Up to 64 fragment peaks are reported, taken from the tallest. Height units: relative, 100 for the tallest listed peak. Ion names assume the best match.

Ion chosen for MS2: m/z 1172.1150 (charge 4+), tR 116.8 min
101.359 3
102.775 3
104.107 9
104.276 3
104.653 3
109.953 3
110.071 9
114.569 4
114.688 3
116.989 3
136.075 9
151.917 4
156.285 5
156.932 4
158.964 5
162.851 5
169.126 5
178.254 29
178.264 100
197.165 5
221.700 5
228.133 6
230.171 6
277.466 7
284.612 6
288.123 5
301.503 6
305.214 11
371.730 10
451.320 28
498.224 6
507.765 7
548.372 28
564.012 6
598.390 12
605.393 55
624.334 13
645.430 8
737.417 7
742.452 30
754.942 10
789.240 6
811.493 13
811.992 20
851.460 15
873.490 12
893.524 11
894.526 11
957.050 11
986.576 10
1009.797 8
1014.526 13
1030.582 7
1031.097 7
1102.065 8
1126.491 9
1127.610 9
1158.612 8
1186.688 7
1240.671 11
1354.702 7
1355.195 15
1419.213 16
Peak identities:
451.320  y1 +K(+304.21)
548.372  y2 +P
605.393  y3 +G
742.452  y4 +H
371.730  y4(2+)
873.490  y5 +M
986.576  y6 +L
1186.688  y8 +TV
624.334  b3 +(+304.21)-STM
737.417  b4 +I
851.460  b5 +N
1014.526  b6 +Y
1127.610  b7 +L
1102.065  b16(2+)
1158.612  b17(2+) +L
1354.702  b21(2+)
1419.213  b22(2+) +E
228.133  int. IN
110.071  Imm-H
136.075  Imm-Y
305.214  tag ion
1355.195  b21(2+) M+1
Sequence: (+304.21)-STMINYLLGLEDTRYQLYTGAEPTTSEFTVLMHGPK(+304.21)
Reliability: 90%
Other possibilities: none found
Mods: a TMTpro tag on the N-terminus and a TMTpro tag on K36; Calculated mass: 4684.4054 Da; Cleavages seen: 16 of 35; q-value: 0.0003; Precursor neutral mass: 4684.431 Da; Order not shown by the fragments: S1-M3, L8-Q16, Y18-A21, P23-F28, T29-V30

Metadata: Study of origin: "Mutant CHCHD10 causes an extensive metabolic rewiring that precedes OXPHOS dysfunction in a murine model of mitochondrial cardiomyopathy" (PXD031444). Sample origin: Mus musculus. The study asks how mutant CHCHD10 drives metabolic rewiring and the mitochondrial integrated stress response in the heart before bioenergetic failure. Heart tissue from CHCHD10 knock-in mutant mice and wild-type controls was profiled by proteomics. Sample conditions: material: heart. Protease used: trypsin. The peptide ions were fragmented by HCD; the mass spectrometer was Orbitrap Fusion Lumos.